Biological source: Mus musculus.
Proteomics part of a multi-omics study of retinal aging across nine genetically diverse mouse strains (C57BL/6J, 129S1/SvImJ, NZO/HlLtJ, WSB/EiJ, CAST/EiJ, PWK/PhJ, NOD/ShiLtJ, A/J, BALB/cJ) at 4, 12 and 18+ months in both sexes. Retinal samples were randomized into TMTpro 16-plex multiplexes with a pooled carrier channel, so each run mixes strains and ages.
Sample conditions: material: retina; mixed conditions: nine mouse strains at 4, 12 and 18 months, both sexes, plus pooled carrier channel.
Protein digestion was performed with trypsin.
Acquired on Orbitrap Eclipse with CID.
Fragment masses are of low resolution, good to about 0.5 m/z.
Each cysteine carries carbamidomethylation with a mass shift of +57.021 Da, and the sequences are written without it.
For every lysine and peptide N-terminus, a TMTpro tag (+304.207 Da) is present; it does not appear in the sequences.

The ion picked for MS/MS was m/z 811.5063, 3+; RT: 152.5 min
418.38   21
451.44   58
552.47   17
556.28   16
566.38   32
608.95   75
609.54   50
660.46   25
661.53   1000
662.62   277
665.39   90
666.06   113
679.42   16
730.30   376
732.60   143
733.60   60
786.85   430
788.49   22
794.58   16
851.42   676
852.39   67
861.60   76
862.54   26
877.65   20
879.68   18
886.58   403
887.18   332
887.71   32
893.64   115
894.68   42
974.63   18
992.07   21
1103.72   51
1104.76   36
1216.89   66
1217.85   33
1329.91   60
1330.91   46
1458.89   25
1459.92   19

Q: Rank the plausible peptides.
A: IFLSQPILLELEAPLK [high, 99%]

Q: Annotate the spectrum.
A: b(1)+ (418.38), y(1)+ (451.44), b(3)-H2O+ (660.46), y(3)+ (661.53), y(3)+ 13C (662.62), y(9)++ or b(9)++ (665.39), b(10)++ (730.30), y(4)+ (732.60), y(4)+ 13C (733.60), b(11)++ (786.85), b(12)++ (851.42), y(5)+ (861.60), y(5)+ 13C (862.54), b(13)++ (886.58), b(5)+ (893.64), b(5)+ 13C (894.68), y(6)+ (974.63), b(10)+ (1458.89), b(10)+ 13C (1459.92)